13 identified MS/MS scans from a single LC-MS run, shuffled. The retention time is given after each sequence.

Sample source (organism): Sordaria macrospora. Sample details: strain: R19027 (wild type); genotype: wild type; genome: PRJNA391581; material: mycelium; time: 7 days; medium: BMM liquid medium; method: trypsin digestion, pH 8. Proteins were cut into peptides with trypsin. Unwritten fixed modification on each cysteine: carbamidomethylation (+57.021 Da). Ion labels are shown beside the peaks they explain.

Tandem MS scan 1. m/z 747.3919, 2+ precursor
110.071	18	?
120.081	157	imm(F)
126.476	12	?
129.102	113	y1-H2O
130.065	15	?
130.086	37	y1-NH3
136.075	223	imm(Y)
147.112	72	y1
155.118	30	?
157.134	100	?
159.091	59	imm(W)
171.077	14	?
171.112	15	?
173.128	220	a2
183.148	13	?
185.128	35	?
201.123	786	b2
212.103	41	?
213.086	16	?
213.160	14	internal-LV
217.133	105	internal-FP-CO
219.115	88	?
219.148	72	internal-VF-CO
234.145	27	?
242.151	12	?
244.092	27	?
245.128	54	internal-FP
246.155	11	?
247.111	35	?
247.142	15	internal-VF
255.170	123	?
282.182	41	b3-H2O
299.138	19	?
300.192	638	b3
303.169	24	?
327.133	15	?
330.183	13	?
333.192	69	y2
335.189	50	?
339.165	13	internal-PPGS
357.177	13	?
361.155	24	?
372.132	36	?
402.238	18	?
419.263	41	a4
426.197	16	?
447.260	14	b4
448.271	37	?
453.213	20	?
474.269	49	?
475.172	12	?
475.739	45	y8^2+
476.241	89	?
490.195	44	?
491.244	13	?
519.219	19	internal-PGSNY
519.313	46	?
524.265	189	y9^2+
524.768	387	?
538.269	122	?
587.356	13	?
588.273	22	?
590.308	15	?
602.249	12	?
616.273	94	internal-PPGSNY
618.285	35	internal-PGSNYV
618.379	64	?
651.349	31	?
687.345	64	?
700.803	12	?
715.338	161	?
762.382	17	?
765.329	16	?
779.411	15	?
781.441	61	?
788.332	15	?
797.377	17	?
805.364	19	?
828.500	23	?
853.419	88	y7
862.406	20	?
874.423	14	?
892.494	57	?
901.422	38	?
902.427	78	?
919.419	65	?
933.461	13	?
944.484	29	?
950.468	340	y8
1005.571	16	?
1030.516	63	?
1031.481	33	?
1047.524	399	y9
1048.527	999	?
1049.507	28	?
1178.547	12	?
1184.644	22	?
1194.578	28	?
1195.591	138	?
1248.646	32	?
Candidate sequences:
1. SLVFPPGSNYVWK (high)
Looks chimeric with: ALPNCMVWRPADGNETSAAYYVALTSK, 4+, precursor 747.11. Ions: b2 185.13 | y2 234.15 | y3 335.19 | y5 519.31 | y6 618.38 | y7 781.44
RT: 71.1 min

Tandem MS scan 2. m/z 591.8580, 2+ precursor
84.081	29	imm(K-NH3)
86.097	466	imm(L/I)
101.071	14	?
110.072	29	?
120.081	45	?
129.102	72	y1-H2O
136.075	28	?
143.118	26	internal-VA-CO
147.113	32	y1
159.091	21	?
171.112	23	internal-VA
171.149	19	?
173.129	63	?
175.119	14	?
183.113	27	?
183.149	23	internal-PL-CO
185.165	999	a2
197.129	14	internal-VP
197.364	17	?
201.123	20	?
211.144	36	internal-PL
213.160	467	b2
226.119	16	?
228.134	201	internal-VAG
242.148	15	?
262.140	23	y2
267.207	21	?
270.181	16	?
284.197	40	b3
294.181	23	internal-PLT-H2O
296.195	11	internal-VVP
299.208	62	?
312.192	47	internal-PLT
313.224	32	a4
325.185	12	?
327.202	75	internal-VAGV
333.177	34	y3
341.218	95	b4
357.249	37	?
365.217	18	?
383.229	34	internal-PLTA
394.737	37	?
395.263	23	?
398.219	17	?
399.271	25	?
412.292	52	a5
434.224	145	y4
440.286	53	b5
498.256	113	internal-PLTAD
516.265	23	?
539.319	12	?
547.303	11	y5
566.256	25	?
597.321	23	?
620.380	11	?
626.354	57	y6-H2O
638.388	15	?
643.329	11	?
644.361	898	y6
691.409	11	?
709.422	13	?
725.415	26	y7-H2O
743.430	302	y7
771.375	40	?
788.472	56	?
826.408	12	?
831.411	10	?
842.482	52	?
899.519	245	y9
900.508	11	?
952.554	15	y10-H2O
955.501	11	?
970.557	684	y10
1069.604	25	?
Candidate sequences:
1. LVAGVVPLTADK (high)
RT: 50.6 min

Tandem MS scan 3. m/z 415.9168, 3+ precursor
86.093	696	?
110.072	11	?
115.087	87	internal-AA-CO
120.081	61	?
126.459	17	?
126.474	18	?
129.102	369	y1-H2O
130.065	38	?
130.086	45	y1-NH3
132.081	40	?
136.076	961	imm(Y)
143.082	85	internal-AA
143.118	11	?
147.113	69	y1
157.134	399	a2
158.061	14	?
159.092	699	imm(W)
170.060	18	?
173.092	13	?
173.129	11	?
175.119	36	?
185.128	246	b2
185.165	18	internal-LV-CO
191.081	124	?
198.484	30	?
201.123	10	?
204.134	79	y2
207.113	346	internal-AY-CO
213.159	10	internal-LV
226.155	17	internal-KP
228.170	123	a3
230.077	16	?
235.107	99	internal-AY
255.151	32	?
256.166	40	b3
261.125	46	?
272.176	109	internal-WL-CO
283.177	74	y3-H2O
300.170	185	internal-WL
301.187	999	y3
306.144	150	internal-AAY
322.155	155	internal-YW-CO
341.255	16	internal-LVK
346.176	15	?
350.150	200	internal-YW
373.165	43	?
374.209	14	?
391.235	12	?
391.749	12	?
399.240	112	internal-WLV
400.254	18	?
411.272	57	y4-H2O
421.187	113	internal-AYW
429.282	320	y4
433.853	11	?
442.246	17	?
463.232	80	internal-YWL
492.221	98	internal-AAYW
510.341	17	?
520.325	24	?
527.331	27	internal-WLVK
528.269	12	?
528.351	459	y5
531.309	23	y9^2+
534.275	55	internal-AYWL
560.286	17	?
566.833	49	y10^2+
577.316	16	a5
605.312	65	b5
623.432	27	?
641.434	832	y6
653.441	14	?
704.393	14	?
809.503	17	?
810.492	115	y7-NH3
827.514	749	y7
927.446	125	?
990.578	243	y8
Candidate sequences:
1. IAAYWLVKPGK (high)
RT: 45.0 min

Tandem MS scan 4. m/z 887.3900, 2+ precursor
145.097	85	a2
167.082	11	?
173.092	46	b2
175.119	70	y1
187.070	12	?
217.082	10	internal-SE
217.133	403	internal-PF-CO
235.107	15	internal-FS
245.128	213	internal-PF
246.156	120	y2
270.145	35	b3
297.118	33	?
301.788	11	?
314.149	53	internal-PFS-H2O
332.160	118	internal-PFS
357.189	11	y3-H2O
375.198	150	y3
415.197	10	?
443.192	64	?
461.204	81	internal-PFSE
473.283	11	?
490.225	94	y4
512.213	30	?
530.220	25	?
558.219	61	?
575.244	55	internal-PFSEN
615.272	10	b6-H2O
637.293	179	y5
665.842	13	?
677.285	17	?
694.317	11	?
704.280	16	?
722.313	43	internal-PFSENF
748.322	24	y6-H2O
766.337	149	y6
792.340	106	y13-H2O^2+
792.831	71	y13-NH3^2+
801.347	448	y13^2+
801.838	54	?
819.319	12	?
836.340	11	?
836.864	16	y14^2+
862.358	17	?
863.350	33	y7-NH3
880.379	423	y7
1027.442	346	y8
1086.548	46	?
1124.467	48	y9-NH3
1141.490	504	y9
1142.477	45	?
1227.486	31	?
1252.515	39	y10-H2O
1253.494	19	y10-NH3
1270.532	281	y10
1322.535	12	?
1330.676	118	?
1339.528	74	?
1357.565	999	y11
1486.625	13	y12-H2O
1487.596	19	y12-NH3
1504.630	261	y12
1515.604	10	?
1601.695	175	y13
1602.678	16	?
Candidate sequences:
1. TAPFSENFNEFDEAR (high)
RT: 57.7 min

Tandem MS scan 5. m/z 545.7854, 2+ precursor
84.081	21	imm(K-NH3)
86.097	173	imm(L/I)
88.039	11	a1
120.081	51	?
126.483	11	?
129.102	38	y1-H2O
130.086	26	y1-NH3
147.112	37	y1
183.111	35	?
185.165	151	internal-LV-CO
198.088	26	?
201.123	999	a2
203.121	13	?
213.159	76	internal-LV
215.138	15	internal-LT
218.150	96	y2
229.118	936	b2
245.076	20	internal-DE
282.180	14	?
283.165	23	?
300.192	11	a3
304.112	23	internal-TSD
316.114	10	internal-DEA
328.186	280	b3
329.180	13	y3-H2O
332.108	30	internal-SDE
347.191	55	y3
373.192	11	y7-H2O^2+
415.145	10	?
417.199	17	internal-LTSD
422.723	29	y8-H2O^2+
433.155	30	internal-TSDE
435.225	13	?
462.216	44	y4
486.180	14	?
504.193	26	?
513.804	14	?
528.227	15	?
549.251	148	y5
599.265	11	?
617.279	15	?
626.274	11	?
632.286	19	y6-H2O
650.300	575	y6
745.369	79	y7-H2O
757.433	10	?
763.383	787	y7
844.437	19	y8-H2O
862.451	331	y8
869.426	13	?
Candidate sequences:
1. DLVLTSDEAK (high)
RT: 34.1 min

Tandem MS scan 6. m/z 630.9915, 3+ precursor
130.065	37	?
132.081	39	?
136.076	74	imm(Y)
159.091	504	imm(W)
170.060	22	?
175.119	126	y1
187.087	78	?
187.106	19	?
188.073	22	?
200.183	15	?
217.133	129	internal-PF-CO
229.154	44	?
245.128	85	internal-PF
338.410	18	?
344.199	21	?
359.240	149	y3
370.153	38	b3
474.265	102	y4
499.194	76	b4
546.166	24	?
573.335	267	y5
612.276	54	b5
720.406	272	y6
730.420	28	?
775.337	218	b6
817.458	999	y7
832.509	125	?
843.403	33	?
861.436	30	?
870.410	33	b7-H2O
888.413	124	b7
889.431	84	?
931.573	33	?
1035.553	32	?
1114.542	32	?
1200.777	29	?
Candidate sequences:
1. TMHELYLWPFVDAIR (high)
RT: 88.1 min

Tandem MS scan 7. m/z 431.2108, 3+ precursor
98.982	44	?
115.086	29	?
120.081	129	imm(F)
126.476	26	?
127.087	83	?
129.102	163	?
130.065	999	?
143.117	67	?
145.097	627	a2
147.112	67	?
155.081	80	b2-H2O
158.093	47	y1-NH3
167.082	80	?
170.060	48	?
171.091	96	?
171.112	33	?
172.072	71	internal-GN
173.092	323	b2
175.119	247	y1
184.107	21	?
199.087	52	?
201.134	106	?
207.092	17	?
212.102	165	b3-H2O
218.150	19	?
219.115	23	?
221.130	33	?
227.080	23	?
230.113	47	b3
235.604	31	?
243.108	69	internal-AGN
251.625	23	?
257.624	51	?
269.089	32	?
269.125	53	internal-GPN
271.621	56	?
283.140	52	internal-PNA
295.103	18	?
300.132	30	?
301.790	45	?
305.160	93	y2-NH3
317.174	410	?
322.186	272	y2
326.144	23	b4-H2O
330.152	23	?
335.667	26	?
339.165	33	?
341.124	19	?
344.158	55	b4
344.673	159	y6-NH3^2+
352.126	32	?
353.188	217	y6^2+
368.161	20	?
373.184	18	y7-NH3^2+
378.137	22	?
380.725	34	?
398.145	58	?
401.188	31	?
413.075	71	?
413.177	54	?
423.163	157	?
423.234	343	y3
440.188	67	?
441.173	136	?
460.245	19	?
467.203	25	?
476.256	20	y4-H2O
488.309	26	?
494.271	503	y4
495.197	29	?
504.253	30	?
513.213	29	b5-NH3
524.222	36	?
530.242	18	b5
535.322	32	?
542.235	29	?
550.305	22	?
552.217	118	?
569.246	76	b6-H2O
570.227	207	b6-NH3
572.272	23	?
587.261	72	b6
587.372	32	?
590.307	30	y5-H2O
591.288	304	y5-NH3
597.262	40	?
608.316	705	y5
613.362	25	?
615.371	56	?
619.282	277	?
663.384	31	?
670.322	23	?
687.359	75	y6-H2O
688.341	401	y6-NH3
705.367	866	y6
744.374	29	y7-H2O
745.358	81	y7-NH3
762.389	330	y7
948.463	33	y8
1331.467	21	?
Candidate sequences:
1. TAGNWGPNATFR (high)
RT: 35.9 min

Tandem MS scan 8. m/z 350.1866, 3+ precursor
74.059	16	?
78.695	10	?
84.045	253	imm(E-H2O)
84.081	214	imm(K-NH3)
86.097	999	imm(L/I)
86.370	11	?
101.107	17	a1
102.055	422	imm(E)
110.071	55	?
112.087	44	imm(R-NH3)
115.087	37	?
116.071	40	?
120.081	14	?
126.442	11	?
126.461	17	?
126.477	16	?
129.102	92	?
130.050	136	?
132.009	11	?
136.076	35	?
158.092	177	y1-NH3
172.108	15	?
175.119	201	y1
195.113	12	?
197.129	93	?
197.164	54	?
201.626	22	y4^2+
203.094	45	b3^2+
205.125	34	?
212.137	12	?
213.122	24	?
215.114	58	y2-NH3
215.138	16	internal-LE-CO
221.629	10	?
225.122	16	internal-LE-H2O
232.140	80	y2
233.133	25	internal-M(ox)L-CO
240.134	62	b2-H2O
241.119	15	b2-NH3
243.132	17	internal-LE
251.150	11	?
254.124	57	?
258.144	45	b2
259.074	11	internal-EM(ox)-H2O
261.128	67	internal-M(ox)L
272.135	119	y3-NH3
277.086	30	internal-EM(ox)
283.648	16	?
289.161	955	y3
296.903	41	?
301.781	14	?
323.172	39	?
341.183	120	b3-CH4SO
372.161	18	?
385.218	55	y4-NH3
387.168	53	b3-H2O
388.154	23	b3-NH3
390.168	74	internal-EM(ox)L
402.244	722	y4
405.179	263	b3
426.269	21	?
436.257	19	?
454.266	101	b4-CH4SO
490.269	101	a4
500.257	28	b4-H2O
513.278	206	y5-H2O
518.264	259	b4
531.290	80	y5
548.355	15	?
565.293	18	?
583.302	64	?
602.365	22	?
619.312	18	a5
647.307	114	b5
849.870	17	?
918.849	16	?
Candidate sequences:
1. KEM(ox)LELGGR (high)
RT: 16.4 min

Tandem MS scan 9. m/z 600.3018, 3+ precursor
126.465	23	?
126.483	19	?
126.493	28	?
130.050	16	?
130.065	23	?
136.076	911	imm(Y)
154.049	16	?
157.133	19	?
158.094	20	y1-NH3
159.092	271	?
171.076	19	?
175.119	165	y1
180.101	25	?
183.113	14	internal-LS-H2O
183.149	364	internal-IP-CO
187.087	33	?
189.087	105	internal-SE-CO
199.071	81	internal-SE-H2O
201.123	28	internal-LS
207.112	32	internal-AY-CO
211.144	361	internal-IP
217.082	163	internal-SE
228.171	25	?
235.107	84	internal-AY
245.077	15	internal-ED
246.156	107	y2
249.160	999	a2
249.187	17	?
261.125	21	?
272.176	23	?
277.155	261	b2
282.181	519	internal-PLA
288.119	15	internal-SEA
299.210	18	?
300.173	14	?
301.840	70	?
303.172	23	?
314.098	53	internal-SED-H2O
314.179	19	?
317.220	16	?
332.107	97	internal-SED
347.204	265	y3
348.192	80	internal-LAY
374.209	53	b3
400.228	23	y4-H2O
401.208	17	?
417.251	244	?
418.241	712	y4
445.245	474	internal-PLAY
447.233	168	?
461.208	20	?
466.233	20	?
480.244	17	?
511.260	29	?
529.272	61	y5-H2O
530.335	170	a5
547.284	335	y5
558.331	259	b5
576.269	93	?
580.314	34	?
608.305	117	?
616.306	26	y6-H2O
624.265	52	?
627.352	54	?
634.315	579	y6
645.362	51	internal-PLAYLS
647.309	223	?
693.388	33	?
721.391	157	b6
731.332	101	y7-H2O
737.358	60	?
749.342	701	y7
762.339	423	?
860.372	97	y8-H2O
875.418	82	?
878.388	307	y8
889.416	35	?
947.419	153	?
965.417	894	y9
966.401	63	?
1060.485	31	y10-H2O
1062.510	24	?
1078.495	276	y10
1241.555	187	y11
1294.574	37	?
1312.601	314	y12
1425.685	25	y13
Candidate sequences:
1. YIPLAYLSEDSEATAR (high)
Looks chimeric with: IM(ox)AEYIWIDAEGNTR, 3+, precursor 599.95. Ions: b2 261.13 | y4 447.23 | b4 461.21 | y5 576.27 | y6 647.31 | b6 737.36 | y7 762.34 | y8 875.42
RT: 65.0 min

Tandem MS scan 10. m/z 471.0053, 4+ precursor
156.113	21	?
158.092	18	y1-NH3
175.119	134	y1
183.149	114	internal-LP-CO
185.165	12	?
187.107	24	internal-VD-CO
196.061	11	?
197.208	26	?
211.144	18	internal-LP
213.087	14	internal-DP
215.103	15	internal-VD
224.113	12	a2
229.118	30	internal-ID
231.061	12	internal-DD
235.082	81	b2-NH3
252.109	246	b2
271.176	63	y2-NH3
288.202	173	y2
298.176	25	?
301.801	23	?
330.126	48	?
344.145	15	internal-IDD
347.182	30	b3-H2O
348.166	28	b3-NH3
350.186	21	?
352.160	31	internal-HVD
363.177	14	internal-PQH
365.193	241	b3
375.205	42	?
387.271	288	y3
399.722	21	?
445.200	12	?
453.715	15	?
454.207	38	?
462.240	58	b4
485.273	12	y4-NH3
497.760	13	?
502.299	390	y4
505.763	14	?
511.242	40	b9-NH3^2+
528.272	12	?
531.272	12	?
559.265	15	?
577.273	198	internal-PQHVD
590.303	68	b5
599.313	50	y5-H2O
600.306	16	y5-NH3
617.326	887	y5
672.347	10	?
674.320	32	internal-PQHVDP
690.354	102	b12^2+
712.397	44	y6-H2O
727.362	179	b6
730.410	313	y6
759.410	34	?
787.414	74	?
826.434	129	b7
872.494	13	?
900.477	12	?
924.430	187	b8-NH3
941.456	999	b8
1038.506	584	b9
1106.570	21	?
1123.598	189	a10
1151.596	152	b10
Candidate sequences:
1. NHLPQHVDPIIDDVIR (high)
RT: 49.3 min

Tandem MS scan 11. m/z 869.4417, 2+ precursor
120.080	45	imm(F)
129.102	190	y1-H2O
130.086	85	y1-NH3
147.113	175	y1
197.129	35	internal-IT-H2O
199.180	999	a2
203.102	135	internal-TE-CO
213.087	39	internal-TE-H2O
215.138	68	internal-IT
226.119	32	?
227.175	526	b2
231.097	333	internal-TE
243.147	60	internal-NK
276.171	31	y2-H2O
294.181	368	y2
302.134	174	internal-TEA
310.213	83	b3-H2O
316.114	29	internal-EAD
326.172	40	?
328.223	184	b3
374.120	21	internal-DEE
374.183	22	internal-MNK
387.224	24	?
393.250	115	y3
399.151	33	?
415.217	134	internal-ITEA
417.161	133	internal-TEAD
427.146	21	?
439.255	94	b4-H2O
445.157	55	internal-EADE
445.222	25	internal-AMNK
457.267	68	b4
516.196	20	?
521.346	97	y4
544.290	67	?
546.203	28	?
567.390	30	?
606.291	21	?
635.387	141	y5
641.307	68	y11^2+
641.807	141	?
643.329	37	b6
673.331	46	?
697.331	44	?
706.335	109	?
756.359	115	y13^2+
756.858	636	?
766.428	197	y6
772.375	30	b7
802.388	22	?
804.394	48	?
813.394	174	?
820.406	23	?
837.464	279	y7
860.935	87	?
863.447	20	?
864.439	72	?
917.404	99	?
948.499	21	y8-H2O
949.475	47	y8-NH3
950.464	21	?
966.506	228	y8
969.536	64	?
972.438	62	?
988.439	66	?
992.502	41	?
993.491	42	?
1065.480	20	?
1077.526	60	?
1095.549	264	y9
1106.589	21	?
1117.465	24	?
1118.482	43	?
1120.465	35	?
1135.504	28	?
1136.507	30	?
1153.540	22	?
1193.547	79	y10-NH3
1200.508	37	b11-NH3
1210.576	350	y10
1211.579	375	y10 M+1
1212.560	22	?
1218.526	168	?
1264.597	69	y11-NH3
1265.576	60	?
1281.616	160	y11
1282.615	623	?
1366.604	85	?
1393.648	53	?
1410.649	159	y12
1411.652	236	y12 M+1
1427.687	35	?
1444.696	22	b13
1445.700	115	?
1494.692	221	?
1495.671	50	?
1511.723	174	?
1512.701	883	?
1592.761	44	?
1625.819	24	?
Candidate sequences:
1. IITEADEEAMNKVFK (high)
RT: 46.5 min

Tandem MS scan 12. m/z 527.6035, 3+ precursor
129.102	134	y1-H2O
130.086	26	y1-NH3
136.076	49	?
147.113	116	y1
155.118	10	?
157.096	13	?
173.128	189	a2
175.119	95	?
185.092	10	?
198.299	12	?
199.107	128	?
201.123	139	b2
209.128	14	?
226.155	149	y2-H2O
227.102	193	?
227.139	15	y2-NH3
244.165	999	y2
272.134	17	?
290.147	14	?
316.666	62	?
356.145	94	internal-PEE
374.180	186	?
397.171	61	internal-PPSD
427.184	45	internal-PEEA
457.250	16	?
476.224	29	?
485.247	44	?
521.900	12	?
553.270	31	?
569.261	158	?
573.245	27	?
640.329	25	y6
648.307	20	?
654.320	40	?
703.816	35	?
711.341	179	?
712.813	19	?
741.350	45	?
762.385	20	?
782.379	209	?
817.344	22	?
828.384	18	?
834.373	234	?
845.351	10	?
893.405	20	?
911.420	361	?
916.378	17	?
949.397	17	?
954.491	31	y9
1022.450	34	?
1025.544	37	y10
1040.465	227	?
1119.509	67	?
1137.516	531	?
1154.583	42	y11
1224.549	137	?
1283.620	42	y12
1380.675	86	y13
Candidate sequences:
1. ISPEEAGTRPPSDPK (high)
RT: 15.1 min

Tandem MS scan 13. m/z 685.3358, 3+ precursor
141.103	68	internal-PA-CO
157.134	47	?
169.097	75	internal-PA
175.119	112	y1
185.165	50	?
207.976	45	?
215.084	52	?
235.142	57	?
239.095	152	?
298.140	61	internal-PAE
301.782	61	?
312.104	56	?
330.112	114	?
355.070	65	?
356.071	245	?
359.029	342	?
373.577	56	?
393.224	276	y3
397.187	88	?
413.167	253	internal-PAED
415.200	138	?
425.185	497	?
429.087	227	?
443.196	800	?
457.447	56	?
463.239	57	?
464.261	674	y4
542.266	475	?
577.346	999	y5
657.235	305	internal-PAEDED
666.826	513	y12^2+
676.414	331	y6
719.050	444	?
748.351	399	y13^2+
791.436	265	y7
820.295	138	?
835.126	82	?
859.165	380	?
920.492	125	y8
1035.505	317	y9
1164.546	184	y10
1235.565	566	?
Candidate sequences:
1. CVSLVYPAEDEDVIAAFR (high)
RT: 113.8 min